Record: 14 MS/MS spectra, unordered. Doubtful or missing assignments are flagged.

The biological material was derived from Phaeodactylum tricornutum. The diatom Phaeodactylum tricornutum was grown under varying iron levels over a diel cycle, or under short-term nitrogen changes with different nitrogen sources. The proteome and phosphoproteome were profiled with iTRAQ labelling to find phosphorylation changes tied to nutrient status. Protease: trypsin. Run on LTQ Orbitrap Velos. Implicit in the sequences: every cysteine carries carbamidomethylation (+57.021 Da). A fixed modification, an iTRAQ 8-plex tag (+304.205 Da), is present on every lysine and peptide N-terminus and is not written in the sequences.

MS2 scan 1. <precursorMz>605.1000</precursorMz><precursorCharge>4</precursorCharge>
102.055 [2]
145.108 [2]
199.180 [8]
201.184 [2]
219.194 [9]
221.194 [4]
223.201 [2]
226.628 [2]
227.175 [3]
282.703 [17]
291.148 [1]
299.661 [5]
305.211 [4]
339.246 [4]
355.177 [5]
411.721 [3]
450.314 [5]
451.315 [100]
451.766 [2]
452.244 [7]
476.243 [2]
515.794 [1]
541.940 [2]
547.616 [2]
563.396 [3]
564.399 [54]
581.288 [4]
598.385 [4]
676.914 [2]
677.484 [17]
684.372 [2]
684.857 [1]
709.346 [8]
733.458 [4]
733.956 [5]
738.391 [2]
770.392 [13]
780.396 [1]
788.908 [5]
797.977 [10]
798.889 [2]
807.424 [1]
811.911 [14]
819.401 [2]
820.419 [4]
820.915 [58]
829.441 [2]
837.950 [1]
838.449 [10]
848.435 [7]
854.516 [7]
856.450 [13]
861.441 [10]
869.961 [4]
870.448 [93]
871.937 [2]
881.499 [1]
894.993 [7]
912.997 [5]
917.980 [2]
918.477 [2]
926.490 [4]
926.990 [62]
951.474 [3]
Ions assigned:
451.315: y1 +K
564.399: y2 +I
282.703: y2 2+
677.484: y3 +L
339.246: y3 2+
676.914: y9 2+
733.458: y10 2+ +L
797.977: y11 2+ +E
854.516: y12 2+ +L
452.244: b1 +M[+15.9949]
581.288: b2 +E
709.346: b3 +Q
951.474: b5 +LE
684.372: b8 2+ +LFR
770.392: b10 2+ +GD
820.915: b11 2+ +T
870.448: b12 2+ +V
926.990: b13 2+ +L
811.911: b11-H2O 2+
861.441: b12-H2O 2+
917.980: b13-H2O 2+
918.477: b13-NH3 2+
199.180: int(LI-CO)
227.175: int(LI)
102.055: imm E
305.211: tag ion
733.956: y10 2+ M+1
Proposed sequence: M[+15.9949]EQLELFRGDTVLIK selected as M+1 (prob. 99%)

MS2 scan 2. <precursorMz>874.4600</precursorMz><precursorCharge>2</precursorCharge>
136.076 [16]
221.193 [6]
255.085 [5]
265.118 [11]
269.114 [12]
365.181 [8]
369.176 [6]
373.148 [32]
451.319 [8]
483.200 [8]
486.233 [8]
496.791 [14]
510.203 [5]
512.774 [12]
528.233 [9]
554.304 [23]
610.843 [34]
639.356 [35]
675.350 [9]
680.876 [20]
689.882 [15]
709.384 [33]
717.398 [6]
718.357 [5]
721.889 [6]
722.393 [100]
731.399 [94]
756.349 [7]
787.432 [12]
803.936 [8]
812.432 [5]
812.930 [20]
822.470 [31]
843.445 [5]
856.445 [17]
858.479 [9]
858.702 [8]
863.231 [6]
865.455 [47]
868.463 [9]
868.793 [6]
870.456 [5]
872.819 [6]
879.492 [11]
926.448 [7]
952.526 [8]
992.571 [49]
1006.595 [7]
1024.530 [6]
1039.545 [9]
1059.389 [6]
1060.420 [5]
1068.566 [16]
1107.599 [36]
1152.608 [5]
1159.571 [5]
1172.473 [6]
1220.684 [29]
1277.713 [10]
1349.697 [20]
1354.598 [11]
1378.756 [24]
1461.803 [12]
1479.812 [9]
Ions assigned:
269.114: y2 +YS
528.233: y5 +GTT
756.349: y7 +DL
926.448: y9 +GI
1039.545: y10 +I
709.384: b4
822.470: b5 +I
879.492: b6 +G
992.571: b7 +I
1107.599: b8 +D
1220.684: b9 +L
1277.713: b10 +G
1378.756: b11 +T
1479.812: b12 +T
1461.803: b12-H2O
865.455: precursor-H2O 2+
136.076: imm Y
Proposed sequence: M[+15.9949]GTVIGIDLGTTYS (prob. 99%)

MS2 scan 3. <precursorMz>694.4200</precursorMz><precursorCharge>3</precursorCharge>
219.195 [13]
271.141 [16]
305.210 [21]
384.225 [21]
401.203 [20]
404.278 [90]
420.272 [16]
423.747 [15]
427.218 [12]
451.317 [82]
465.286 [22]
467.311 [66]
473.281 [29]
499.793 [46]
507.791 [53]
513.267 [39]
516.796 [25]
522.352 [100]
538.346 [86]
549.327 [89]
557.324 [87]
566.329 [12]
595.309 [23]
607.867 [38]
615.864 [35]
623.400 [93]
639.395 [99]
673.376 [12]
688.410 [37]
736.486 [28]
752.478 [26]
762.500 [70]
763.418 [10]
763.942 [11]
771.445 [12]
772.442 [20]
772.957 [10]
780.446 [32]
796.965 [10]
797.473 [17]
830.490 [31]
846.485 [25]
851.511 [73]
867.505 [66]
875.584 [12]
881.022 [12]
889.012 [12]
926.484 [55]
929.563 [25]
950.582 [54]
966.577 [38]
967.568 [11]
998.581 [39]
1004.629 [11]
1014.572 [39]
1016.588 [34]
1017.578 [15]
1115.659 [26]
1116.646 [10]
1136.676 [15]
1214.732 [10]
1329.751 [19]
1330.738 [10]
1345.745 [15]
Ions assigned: -
Proposed sequence: no peptide assigned

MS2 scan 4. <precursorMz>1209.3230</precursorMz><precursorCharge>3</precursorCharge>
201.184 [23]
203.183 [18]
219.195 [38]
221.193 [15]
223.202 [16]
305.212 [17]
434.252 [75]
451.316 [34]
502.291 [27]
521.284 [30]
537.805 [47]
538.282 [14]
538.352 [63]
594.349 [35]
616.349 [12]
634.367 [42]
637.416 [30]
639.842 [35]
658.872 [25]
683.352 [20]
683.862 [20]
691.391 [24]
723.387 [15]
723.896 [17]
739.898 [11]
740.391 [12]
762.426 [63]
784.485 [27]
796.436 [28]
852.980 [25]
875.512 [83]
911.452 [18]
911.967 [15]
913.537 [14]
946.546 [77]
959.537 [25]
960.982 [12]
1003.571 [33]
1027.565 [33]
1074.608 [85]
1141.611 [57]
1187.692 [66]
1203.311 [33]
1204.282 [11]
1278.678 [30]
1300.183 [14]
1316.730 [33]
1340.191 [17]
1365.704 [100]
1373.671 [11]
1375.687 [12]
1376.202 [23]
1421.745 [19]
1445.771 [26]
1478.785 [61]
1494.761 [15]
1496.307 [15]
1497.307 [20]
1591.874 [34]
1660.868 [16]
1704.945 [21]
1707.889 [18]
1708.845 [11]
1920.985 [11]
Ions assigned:
451.316: y1 +K
538.352: y2 +S
637.416: y3 +V
784.485: y4 +F
913.537: y5 +E
1027.565: y6 +N
1141.611: y7 +N
1278.678: y8 +H
639.842: y8 2+
1365.704: y9 +S
683.352: y9 2+
1478.785: y10 +I
739.898: y10 2+
1591.874: y11 +I
796.436: y11 2+
1704.945: y12 +I
852.980: y12 2+
959.537: y15 2+ +GGV
1340.191: y22 2+
434.252: b1 +E
521.284: b2 +S
634.367: b3 +L
691.391: b4 +G
762.426: b5 +A
875.512: b6 +L
946.546: b7 +A
1003.571: b8 +G
1074.608: b9 +A
1187.692: b10 +I
1316.730: b11 +E
1445.771: b12 +E
1707.889: b14 +FD
1920.985: b17 +GGV
1494.761: b26 2+
1203.311: precursor-NH3 3+
305.212: tag ion
Proposed sequence: ESLGALAGAIEEFDGGVIIISHNNEFVSK selected as M+1 (prob. 99%)

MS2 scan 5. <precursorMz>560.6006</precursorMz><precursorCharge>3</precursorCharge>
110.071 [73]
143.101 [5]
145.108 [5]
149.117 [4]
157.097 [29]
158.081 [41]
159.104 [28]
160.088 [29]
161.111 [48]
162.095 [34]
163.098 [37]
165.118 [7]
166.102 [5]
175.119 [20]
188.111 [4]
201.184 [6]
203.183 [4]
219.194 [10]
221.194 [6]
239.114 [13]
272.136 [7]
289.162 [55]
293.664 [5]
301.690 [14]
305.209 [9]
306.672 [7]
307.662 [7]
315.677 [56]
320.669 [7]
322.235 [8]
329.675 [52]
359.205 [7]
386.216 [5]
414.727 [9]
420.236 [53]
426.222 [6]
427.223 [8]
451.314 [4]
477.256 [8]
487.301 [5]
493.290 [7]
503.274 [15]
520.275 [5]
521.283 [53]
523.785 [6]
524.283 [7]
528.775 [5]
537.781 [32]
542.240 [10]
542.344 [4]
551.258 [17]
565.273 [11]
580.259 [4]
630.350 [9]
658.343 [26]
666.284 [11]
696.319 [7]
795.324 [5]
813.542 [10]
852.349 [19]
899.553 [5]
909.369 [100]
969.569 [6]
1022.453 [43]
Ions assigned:
175.119: y1 +R
289.162: y2 +N
551.258: y4 +FD
666.284: y5 +D
795.324: y6 +E
852.349: y7 +G
909.369: y8 +G
1022.453: y9 +L
580.259: y10 2+ +H
420.236: b1 +D
521.283: b2 +T
658.343: b3 +H
329.675: b3 2+
386.216: b4 2+ +L
414.727: b5 2+ +G
565.273: b8 2+ +GED
696.319: b10 2+ +FD
272.136: y2-NH3
503.274: b2-H2O
320.669: b3-H2O 2+
493.290: a2
630.350: a3
239.114: int(TH)
110.071: imm H
305.209: tag ion
Proposed sequence: DTHLGGEDFDNR (prob. 99%)

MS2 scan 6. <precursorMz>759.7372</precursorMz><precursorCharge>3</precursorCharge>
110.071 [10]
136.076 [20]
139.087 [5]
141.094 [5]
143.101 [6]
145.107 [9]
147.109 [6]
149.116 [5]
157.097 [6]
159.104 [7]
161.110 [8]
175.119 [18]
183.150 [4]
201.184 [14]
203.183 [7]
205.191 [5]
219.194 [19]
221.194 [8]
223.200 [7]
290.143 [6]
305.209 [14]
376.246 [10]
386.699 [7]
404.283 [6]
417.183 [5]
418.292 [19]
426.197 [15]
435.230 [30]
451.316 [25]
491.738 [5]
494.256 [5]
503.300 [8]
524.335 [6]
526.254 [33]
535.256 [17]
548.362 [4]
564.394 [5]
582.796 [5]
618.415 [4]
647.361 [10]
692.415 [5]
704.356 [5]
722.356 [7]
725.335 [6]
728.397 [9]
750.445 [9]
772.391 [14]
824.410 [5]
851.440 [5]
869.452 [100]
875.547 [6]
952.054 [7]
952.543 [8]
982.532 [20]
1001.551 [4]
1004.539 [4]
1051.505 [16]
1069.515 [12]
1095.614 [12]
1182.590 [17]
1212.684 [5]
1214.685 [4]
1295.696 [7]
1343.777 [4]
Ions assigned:
175.119: y1 +R
503.300: y4 +QIS
772.391: y7 +PGD
386.699: y7 2+
869.452: y8 +P
435.230: y8 2+
982.532: y9 +I
1095.614: y10 +I
722.356: b5
1069.515: b8 +M[+15.9949]IS
1182.590: b9 +L
1295.696: b10 +I
851.440: y8-H2O
704.356: b5-H2O
1051.505: b8-H2O
Proposed sequence: GN[+0.9840]GTSM[+15.9949]ISLIIPPGDQISR (prob. 85%)

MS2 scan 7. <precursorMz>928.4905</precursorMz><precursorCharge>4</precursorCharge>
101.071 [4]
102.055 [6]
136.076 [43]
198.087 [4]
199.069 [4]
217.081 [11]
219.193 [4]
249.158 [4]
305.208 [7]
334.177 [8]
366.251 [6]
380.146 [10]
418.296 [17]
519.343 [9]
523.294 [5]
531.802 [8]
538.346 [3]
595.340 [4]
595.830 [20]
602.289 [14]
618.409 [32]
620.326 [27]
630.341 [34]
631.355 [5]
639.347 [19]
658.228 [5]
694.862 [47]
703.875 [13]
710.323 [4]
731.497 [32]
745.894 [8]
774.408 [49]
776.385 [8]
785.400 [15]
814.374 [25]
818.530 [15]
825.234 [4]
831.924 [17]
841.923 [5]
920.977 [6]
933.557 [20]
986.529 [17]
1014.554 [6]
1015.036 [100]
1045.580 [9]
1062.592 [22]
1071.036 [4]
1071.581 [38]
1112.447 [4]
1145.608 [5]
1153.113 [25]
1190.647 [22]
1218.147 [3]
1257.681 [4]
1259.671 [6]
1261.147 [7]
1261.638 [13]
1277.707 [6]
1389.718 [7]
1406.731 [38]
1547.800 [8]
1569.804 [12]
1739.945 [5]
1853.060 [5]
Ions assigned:
602.289: y4
814.374: y6 +PD
745.894: y9 2+ +PFK
1547.800: y10 +G
774.408: y10 2+
831.924: y11 2+ +N[+0.9840]
620.326: y13 3+ +PV
986.529: y14 2+ +I
1015.036: y15 2+ +G
1071.581: y16 2+ +I
1153.113: y17 2+ +Y
1261.147: y19 2+ +SE
1389.718: y21 2+ +EQ
418.296: b1 +L
519.343: b2 +T
618.409: b3 +V
731.497: b4 +L
818.530: b5 +S
933.557: b6 +D
1062.592: b7 +E
1190.647: b8 +Q
1406.731: b10 +SE
1569.804: b11 +Y
920.977: y13-H2O 2+
1259.671: b9-H2O
199.069: int(SE-H2O)
217.081: int(SE)
334.177: int(YIG)
380.146: int(SEY)
101.071: imm Q
102.055: imm E
136.076: imm Y
1261.638: y19 2+ M+1
Proposed sequence: LTVLSDEQSEYIGIPVN[+0.9840]GPFKPDTYRY (prob. 99%)

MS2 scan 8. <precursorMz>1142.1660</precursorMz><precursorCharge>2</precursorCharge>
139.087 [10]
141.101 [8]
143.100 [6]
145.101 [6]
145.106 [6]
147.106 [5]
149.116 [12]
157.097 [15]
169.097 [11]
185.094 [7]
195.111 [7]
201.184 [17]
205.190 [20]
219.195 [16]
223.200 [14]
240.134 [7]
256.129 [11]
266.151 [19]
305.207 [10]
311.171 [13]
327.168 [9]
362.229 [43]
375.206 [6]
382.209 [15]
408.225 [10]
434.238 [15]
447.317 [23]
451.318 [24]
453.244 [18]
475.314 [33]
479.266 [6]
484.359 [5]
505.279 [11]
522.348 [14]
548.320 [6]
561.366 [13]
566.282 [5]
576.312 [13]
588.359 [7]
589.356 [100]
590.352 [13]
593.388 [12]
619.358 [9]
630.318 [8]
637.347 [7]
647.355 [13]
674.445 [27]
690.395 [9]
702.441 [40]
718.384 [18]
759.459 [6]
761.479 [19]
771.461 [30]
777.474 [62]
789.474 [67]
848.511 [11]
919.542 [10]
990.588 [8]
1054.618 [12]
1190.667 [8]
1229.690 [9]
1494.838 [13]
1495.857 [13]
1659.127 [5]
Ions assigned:
451.318: y1 +K
522.348: y2 +A
593.388: y3 +A
777.474: y5 +P[+15.9949]A
848.511: y6 +A
919.542: y7 +A
990.588: y8 +A
1229.690: y11 +PAA
1494.838: y14 +PPA
362.229: b1 +G
475.314: b2 +L
589.356: b3 +N
702.441: b4 +L
789.474: b5 +S
1054.618: b8 +PPA
771.461: b5-H2O
447.317: a2
561.366: a3
674.445: a4
761.479: a5
141.101: int(PA-CO)
169.097: int(PA)
195.111: int(PP)
240.134: int(APA)
256.129: int(AAP[+15.9949])
311.171: int(APAA)
382.209: int(PAAAA)
434.238: int(PPAPA)
453.244: int(PAAAAA)
Proposed sequence: GLNLSPPAPAAAAAP[+15.9949]AAAK (prob. 75%)

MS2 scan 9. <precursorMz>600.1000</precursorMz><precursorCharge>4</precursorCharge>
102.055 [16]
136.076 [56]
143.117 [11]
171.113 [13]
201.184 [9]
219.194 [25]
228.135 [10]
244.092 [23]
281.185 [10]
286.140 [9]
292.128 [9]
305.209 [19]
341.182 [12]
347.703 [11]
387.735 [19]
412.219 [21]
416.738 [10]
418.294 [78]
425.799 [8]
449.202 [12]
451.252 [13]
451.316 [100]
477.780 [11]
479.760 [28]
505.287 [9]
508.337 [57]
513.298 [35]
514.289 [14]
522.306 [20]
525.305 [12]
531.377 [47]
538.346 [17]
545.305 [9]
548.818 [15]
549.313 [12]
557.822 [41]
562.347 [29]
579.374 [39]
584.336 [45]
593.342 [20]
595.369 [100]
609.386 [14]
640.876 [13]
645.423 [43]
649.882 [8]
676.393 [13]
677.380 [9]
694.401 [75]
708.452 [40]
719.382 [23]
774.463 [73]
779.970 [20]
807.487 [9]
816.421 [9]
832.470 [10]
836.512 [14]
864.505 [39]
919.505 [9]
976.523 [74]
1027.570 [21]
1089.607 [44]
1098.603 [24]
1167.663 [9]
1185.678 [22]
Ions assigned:
451.316: y1 +K
579.374: y2 +Q
694.401: y3 +D
347.703: y3 2+
807.487: y4 +L
864.505: y5 +G
1027.570: y6 +Y
514.289: y6 2+
1098.603: y7 +A
677.380: y10 2+ +AAI
418.294: b1 +I
531.377: b2 +I
645.423: b3 +N
774.463: b4 +E
1185.678: b9
562.347: y2-NH3
676.393: y3-H2O
505.287: y6-H2O 2+
1167.663: b9-H2O
143.117: int(GL-CO)
171.113: int(GL)
228.135: int(IN)
244.092: int(NE)
286.140: int(GLD)
292.128: int(AYG)
341.182: int(PTAA)
412.219: int(PTAAA)
449.202: int(YGLD)
102.055: imm E
136.076: imm Y
305.209: tag ion
Proposed sequence: IINEPTAAAIAYGLDQK selected as M+1 (prob. 99%)

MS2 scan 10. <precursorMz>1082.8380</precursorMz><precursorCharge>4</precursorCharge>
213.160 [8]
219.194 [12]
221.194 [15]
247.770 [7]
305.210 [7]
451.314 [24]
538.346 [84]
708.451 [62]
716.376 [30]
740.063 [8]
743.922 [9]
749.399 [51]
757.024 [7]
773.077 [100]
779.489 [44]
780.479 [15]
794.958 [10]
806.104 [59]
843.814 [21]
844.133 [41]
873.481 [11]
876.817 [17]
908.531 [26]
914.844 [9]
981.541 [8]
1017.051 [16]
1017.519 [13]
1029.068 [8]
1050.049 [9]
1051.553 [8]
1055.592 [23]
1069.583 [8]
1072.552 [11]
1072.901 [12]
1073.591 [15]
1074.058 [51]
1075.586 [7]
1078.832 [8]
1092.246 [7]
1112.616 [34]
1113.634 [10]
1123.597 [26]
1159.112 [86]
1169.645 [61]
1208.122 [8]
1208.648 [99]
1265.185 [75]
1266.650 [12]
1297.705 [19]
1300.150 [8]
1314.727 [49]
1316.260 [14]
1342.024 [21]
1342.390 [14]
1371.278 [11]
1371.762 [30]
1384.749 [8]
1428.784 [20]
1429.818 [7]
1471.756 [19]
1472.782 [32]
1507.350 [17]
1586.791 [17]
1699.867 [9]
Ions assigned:
451.314: y1 +K
538.346: y2 +S
708.451: y4 +GI
779.489: y5 +A
908.531: y6 +E
1055.592: y7 +F
1112.616: y8 +G
1169.645: y9 +G
1297.705: y10 +Q
1384.749: y11 +S
1471.756: y12 +S
1586.791: y13 +D
1699.867: y14 +I
743.922: b7 2+
873.481: b10 2+ +TGT
1074.058: b14 2+
1123.597: b15 2+ +V
1159.112: b16 2+ +A
1208.648: b17 2+ +V
1265.185: b18 2+ +L
1314.727: b19 2+ +V
1371.278: b20 2+ +I
1428.784: b21 2+ +D
213.160: int(VL)
305.210: tag ion
Proposed sequence: DFIKNM[+15.9949]ITGTSQADVAVLVIDSSQGGFEAGISK selected as M+1 (prob. 99%)

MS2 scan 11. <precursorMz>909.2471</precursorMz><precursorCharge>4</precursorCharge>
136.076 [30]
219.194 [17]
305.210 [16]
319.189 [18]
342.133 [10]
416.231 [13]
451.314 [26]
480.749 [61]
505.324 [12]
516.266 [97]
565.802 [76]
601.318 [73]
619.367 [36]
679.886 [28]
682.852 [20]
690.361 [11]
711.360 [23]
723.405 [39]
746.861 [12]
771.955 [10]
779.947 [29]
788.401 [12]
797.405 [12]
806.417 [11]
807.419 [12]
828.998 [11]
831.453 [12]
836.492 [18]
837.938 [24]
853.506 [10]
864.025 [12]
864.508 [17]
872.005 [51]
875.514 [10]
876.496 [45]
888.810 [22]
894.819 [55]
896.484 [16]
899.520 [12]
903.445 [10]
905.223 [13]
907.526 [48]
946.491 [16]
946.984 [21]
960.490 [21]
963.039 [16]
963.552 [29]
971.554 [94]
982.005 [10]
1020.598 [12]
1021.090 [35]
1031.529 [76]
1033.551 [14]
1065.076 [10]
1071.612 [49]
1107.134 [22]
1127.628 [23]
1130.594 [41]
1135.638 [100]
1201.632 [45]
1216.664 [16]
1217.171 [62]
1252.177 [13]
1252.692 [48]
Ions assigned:
451.314: y1 +K
771.955: y9 2+
864.025: y11 2+ +AI
899.520: y12 2+ +A
963.552: y13 2+ +Q
1021.090: y14 2+ +D
1071.612: y15 2+ +T
1107.134: y16 2+ +A
1135.638: y17 2+ +G
1217.171: y18 2+ +Y
1252.692: y19 2+ +A
505.324: b2 +SI
619.367: b3 +N
831.453: b5 +PD
960.490: b6 +E
1031.529: b7 +A
1130.594: b8 +V
1201.632: b9 +A
136.076: imm Y
305.210: tag ion
Proposed sequence: SINPDEAVAYGATDQAAILSGADKSEK (prob. 75%)

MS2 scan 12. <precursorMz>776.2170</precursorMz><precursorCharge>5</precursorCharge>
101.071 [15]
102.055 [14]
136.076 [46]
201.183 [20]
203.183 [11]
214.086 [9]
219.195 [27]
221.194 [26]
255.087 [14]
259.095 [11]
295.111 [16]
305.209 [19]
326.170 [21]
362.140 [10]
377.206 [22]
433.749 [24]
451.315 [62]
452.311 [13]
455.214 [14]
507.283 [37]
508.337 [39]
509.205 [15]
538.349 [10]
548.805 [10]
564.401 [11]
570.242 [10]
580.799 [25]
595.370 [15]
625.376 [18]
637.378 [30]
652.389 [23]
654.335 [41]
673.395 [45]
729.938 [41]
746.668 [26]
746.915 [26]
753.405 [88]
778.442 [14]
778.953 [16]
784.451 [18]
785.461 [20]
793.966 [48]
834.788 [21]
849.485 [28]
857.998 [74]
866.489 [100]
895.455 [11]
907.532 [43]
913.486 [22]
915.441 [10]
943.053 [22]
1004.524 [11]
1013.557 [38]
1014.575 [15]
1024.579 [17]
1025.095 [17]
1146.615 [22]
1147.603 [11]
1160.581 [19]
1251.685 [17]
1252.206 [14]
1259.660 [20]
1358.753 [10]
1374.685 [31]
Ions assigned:
451.315: y1 +K
508.337: y2 +G
637.378: y3 +E
784.451: y4 +F
913.486: y5 +E
673.395: y6 2+ +K
729.938: y7 2+ +L
793.966: y8 2+ +Q
857.998: y9 2+ +Q
907.532: y10 2+ +V
943.053: y11 2+ +A
1024.579: y12 2+ +Y
1146.615: y14 2+ +DE
1251.685: y16 2+ +PI
834.788: y16 3+
654.335: b3 +GYE
753.405: b4 +V
866.489: b5 +L
1013.557: b6 +F
1160.581: b7 +M[+15.9949]
1259.660: b8 +V
1374.685: b9 +D
785.461: y8-NH3 2+
849.485: y9-NH3 2+
507.283: b2-H2O
295.111: int(FM[+15.9949])
326.170: int(DPI)
455.214: int(PIDE)
509.205: int(FM[+15.9949]VD)
101.071: imm Q
102.055: imm E
136.076: imm Y
305.209: tag ion
Proposed sequence: GYEVLFM[+15.9949]VDPIDEYAVQQLKEFEGK selected as M+1 (prob. 99%)

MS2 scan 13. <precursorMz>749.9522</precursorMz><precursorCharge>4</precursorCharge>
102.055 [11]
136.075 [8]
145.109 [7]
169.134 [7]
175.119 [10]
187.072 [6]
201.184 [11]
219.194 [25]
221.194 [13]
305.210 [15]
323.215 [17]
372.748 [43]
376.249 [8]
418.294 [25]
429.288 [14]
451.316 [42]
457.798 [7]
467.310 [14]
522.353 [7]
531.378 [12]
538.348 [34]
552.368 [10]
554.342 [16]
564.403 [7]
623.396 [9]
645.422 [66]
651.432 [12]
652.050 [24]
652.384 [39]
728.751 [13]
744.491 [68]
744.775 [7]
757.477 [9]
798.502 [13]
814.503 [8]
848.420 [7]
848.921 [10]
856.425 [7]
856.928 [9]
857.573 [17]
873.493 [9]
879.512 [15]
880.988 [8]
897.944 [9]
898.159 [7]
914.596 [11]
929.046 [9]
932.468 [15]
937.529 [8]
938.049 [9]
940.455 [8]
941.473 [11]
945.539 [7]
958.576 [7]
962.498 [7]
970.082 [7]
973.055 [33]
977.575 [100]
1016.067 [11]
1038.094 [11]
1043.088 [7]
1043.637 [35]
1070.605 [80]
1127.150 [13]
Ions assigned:
451.316: y1 +K
538.348: y2 +S
651.432: y3 +L
798.502: y4 +F
757.477: y8 2+
879.512: y10 2+ +DE
929.046: y11 2+ +V
977.575: y12 2+ +P
652.050: y12 3+
1070.605: y14 2+ +GE
1127.150: y15 2+ +I
418.294: b1 +I
531.378: b2 +I
645.422: b3 +N
744.491: b4 +V
857.573: b5 +I
914.596: b6 +G
1043.637: b7 +E
187.072: int(GE)
873.493: int(PVDEK)
102.055: imm E
305.210: tag ion
652.384: y12 3+ M+1
Proposed sequence: IINVIGEPVDEKGP[+15.9949]IFLSK (prob. 70%)

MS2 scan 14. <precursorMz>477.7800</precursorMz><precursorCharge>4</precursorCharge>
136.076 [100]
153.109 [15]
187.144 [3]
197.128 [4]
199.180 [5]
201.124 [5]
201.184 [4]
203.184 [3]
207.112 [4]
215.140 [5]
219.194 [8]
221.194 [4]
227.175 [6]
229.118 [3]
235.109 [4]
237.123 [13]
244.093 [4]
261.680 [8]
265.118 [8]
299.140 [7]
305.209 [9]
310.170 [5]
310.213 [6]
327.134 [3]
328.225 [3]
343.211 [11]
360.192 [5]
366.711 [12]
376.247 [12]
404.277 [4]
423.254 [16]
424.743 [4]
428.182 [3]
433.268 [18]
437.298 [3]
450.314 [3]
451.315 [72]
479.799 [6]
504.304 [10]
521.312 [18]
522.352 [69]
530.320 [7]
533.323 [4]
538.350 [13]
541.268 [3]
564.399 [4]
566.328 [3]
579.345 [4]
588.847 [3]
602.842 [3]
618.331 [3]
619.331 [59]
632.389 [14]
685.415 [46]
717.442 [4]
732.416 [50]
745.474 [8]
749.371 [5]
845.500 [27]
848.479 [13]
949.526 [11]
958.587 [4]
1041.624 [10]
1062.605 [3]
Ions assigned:
451.315: y1 +K
522.352: y2 +A
261.680: y2 2+
685.415: y3 +Y
343.211: y3 2+
848.479: y4 +Y
424.743: y4 2+
949.526: y5 +T
1062.605: y6 +L
376.247: b1 +A
433.268: b2 +G
504.304: b3 +A
619.331: b4 +D
732.416: b5 +I
845.500: b6 +I
958.587: b7 +L
579.345: y7-H2O 2+
1041.624: b8-H2O
187.144: int(LT-CO)
197.128: int(LT-H2O)
199.180: int(II-CO)
201.124: int(DI-CO)
215.140: int(LT)
227.175: int(II)
229.118: int(DI)
237.123: int(TY-CO)
244.093: int(GAD)
265.118: int(TY)
299.140: int(YY-CO)
327.134: int(YY)
428.182: int(TYY)
136.076: imm Y
305.209: tag ion
Proposed sequence: AGADIILTYYAK selected as M+1 (prob. 99%)